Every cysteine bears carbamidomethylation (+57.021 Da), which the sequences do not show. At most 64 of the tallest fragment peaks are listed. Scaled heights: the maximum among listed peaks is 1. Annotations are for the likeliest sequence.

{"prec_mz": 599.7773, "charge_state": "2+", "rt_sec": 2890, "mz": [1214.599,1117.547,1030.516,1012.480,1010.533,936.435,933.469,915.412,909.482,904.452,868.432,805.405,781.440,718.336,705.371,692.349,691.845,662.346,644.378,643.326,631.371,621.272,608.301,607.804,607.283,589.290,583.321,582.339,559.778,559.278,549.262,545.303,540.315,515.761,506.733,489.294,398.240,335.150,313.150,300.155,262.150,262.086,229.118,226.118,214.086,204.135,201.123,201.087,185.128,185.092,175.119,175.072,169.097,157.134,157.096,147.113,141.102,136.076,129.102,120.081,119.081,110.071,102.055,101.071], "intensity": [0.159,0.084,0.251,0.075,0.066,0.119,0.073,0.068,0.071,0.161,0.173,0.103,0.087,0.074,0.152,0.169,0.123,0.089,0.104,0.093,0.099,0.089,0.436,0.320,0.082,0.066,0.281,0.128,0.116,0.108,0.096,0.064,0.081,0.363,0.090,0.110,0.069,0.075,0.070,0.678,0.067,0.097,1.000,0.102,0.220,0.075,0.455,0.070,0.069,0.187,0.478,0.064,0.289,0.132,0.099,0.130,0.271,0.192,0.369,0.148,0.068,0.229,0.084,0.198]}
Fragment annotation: 175.119 y1 +R; 262.150 y2 +S; 549.262 y5 +TGE; 662.346 y6 +L; 904.452 y8 +NQ; 101.071 imm Q; 102.055 imm E; 120.081 imm F
Sequence: FM[+15.9949]NQLTGESR
Posterior probability: 0.90
Also possible: n/a
Mods: oxidation on M2
Elemental formula: C49H79N15O18S
Monoisotopic mass: 1197.5448 Da
Mass error: -4.0 ppm
Matched intensity: 12%
Precursor neutral mass: 1197.540 Da

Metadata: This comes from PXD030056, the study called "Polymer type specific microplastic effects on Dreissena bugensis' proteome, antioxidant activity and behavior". The sample originates from Dreissena rostriformis bugensis. Recorded for this sample: material: digestive gland. For digestion, trypsin was used. Measurements were performed with Q Exactive HF-X as the instrument.